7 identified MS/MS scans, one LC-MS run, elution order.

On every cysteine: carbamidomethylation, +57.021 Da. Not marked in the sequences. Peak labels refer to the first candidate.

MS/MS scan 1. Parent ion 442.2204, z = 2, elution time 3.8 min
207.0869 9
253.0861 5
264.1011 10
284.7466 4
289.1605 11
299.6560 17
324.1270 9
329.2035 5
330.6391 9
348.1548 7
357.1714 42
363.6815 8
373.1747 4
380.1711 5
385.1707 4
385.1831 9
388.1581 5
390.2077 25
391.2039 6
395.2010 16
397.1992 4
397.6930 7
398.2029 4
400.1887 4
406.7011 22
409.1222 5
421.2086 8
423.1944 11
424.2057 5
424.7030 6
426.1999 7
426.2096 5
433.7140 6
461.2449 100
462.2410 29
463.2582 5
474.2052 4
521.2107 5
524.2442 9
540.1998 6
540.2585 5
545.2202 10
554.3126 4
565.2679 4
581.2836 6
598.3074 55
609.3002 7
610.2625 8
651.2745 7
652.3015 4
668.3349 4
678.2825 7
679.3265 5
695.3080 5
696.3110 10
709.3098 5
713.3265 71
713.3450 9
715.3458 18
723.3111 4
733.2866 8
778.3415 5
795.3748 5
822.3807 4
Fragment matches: 461.2449 -> y4; 713.3265 -> y6; 598.3074 -> y5; 357.1714 -> y6²⁺; 390.2077 -> y3; 406.7011 -> y7²⁺; 299.6560 -> y5²⁺; 395.2010 -> a4; 289.1605 -> y2; 423.1944 -> b4; 696.3110 -> y6-NH3; 324.1270 -> internal DHA; 397.6930 -> y7-H2O²⁺; 581.2836 -> y5-NH3; 433.7140 -> precursor-NH3²⁺; 795.3748 -> y7-NH3
Proposed peptides:
- AVDHATNR | confident
Species: Homo sapiens | Order taken from the database: N7-R8

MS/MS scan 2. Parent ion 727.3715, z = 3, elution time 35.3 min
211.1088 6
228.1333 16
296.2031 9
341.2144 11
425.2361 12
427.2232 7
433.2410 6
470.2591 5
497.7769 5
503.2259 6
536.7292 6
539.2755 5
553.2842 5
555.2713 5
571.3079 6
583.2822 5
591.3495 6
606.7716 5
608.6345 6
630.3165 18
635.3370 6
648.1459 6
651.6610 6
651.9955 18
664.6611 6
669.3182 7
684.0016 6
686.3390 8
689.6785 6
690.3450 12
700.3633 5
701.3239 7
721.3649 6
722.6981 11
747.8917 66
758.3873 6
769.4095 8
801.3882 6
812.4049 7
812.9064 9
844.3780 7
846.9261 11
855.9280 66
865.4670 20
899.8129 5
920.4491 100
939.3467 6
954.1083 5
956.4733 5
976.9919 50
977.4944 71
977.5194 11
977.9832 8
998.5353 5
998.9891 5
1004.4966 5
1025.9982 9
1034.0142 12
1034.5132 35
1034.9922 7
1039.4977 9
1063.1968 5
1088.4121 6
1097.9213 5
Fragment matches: 920.4491 -> y16²⁺; 977.4944 -> y17²⁺ iso1; 747.8917 -> y13²⁺; 855.9280 -> y15²⁺; 976.9919 -> y17²⁺; 865.4670 -> y8; 228.1333 -> b2; 1034.0142 -> y18²⁺; 341.2144 -> b3; 846.9261 -> y15-H2O²⁺; 812.9064 -> y14²⁺ iso1; 686.3390 -> b6; 812.4049 -> y14²⁺; 689.6785 -> y18³⁺; 635.3370 -> y11²⁺; 651.6610 -> y17³⁺; 721.3649 -> precursor-H2O³⁺; 211.1088 -> b2-NH3; 470.2591 -> b4; 539.2755 -> b5-H2O
Proposed peptides:
- INLESEPQEFKPIGTAHNR | probable
Order taken from the database: P7-Q8, E9-K11, P12-R19

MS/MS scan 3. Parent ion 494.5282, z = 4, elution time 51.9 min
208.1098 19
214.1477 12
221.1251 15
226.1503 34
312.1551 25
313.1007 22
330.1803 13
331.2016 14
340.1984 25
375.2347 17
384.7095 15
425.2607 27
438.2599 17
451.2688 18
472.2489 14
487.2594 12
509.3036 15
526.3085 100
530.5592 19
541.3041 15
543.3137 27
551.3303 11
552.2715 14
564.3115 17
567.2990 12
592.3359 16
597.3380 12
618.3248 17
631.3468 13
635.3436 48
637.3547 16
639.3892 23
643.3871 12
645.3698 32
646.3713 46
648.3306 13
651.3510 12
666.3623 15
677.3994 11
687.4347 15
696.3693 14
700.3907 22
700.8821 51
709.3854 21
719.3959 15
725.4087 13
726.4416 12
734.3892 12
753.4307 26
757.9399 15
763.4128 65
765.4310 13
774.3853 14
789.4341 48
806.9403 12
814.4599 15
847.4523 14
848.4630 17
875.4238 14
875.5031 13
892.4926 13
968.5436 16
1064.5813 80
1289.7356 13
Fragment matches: 526.3085 -> y4; 1064.5813 -> y9; 700.8821 -> y12-NH3²⁺; 645.3698 -> y11²⁺; 425.2607 -> y3; 543.3137 -> y14³⁺; 753.4307 -> y6; 312.1551 -> internal PDV; 639.3892 -> y5; 700.3907 -> y12-H2O²⁺; 709.3854 -> y12²⁺; 451.2688 -> internal QPKP; 592.3359 -> y15³⁺; 814.4599 -> y14²⁺; 330.1803 -> b3-H2O; 725.4087 -> b13²⁺; 1289.7356 -> y11; 892.4926 -> b16-NH3²⁺; 765.4310 -> b7-H2O
Proposed peptides:
- VTFPLQPKPDVNLTIHR | confident
Species: Homo sapiens | Order taken from the database: V1-T2, P4-L5, P7-K8, P9-V11, I15-R17

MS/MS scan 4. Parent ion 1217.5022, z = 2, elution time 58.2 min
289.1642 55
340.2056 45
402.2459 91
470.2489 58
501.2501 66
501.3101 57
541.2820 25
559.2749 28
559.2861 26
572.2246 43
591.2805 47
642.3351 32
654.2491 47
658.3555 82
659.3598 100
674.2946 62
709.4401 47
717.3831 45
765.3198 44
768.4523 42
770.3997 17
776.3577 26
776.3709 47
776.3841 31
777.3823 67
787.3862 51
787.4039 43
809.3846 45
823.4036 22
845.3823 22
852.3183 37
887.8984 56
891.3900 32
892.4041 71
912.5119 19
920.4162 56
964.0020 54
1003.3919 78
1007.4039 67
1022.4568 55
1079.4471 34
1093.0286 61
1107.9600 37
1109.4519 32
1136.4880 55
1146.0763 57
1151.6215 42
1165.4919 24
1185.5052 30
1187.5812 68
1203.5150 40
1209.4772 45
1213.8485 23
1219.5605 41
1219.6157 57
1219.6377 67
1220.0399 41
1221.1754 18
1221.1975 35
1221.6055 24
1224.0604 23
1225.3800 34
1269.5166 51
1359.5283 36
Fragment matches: 402.2459 -> y3; 658.3555 -> b6; 501.3101 -> y4; 1022.4568 -> y8; 289.1642 -> y2; 1269.5166 -> y10; 776.3709 -> y6; 787.4039 -> b7; 891.3900 -> y7; 1109.4519 -> y9; 559.2861 -> b5; 541.2820 -> b5-H2O; 1165.4919 -> b10
Proposed peptides:
- YGPIQVECMSCSMDCDVINR | confident
Species: Homo sapiens | Order taken from the database: Y1-Q5, C8-S10, C15-D16, N19-R20

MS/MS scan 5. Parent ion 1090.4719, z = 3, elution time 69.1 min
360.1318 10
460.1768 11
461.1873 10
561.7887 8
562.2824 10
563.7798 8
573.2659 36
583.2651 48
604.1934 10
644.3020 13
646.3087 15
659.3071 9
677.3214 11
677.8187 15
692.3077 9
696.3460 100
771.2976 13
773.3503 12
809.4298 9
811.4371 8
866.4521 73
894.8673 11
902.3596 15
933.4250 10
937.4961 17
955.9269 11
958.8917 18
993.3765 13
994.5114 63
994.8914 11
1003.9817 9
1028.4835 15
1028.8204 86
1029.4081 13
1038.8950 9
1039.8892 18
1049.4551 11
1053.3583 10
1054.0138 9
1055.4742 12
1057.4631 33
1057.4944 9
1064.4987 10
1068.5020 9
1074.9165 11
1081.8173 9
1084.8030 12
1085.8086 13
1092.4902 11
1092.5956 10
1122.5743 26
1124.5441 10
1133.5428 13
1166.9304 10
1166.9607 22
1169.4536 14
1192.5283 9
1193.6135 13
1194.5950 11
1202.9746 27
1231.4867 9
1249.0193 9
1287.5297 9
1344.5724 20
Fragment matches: 696.3460 -> y5; 866.4521 -> y7; 994.5114 -> y9; 583.2651 -> y4; 573.2659 -> b5; 1122.5743 -> y10; 1166.9607 -> b21²⁺; 958.8917 -> b17²⁺; 937.4961 -> y8; 677.8187 -> y12²⁺ iso1; 644.3020 -> b6; 771.2976 -> b14-H2O²⁺; 1193.6135 -> y11; 773.3503 -> b7; 1084.8030 -> precursor-NH3³⁺; 677.3214 -> y12²⁺; 460.1768 -> b4; 360.1318 -> internal CAQ; 1249.0193 -> y22²⁺; 1287.5297 -> b24²⁺; 1038.8950 -> b18²⁺; 809.4298 -> y6; 561.7887 -> y10²⁺
Proposed peptides:
- [Gln->pyro-Glu]-QGYQLAEDGHTCTDIDECAQGAGILCTFR | probable
Species: Homo sapiens | Order taken from the database: Q1-Q4, D8-E17, C26-R29

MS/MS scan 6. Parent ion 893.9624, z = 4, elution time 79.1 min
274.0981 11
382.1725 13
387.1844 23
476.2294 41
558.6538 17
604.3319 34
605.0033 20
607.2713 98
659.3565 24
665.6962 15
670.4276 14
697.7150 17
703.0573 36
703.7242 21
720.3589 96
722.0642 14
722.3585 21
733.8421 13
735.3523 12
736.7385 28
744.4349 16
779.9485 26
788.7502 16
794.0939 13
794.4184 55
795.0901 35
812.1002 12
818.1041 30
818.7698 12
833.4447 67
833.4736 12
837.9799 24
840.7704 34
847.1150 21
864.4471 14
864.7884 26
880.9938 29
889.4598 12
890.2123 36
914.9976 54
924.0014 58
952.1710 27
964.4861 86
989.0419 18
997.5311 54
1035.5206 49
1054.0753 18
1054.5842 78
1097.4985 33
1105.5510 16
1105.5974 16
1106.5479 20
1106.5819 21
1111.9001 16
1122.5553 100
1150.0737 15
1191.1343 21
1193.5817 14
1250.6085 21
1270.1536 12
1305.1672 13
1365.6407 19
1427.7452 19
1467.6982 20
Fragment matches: 1122.5553 -> y10; 607.2713 -> y5; 720.3589 -> y6; 964.4861 -> y8; 833.4447 -> y7; 924.0014 -> b18²⁺; 914.9976 -> b18-H2O²⁺; 997.5311 -> b19²⁺; 1035.5206 -> y9; 476.2294 -> y4; 703.0573 -> b20³⁺; 736.7385 -> b21³⁺; 779.9485 -> b15²⁺; 387.1844 -> y3-H2O; 1250.6085 -> y12; 1365.6407 -> y13; 1054.0753 -> b20²⁺; 989.0419 -> b19-NH3²⁺; 744.4349 -> b14²⁺; 670.4276 -> b6; 1193.5817 -> y11; 733.8421 -> y14²⁺; 1305.1672 -> b26²⁺; 794.0939 -> b23³⁺; 889.4598 -> precursor-H2O⁴⁺
Proposed peptides:
- LKPAFIKPYGTVTAANSSFLTDGASAMLIMAEEK | probable
Species: Homo sapiens | Order taken from the database: L1-I6, K7-A14, N16-S18, A31-K34

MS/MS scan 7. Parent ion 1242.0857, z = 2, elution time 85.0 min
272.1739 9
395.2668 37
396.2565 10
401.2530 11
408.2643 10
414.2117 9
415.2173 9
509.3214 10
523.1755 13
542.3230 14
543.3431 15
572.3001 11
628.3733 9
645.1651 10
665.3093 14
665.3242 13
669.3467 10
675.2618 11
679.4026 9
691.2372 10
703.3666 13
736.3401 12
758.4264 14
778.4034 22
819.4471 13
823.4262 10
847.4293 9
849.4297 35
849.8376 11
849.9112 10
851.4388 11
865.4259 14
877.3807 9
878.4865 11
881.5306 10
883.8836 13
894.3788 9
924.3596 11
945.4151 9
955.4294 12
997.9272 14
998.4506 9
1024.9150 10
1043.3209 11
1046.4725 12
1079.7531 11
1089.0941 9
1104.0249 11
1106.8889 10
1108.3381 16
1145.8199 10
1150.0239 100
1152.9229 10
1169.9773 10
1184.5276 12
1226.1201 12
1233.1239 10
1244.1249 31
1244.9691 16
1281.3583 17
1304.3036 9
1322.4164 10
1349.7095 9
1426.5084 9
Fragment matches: 1150.0239 -> y19²⁺; 395.2668 -> b4; 849.4297 -> b7; 778.4034 -> y6; 665.3093 -> internal PLFCF; 542.3230 -> b5; 865.4259 -> y7; 665.3242 -> y5; 272.1739 -> y2; 847.4293 -> y7-H2O
Proposed peptides:
- AIPLFCFPDGNEWASLTEYPR | probable
Species: Homo sapiens | Order taken from the database: A1-I2, P3-L4, C6-F7, P8-A14, T17-Y19, P20-R21

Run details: This sample is of Homo sapiens origin. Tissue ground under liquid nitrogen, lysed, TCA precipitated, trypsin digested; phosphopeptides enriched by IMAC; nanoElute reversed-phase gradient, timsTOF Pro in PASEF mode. Sample conditions: material: esophagogastric junction tissue. The protease here was trypsin.